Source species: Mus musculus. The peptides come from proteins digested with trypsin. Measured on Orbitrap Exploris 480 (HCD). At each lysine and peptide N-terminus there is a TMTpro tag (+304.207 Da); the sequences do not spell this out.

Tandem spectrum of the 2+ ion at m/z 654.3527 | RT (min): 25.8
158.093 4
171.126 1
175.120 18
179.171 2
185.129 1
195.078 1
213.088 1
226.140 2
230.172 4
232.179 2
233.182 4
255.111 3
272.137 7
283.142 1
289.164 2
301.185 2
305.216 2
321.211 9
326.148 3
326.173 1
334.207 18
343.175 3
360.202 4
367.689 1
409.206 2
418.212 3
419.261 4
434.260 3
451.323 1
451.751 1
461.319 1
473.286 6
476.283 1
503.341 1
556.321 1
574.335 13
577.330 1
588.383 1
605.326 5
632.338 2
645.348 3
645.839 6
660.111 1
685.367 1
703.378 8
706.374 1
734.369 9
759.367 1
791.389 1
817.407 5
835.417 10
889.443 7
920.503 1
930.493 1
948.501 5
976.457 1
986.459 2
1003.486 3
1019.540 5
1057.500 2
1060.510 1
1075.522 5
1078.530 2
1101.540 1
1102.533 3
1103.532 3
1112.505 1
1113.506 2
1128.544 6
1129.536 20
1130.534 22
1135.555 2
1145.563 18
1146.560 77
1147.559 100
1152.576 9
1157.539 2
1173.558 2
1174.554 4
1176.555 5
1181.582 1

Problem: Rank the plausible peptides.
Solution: NGEETLANR, 99%

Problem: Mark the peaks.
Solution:
175.120 → y1
289.164 → y2
360.202 → y3
473.286 → y4
574.335 → y5
703.378 → y6
889.443 → y8
419.261 → b1
476.283 → b2
605.326 → b3
734.369 → b4
835.417 → b5
948.501 → b6
1019.540 → b7
158.093 → y1-NH3
272.137 → y2-NH3
343.175 → y3-NH3
556.321 → y5-H2O
685.367 → y6-H2O
817.407 → b5-H2O
930.493 → b6-H2O
577.330 → a3
706.374 → a4
920.503 → a6
645.348 → prec-H2O++
645.839 → prec-NH3++
305.216 → intact tag

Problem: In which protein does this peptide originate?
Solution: Glypican-5 (Gpc5, Q8CAL5), residues 375 to 383.

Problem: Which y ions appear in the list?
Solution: y1, y2, y3, y4, y5, y6 and y8.

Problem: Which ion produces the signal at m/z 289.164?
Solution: The peak at m/z 289.164 is the ion y2, which here means the last 2 residues (NR), charge 1+.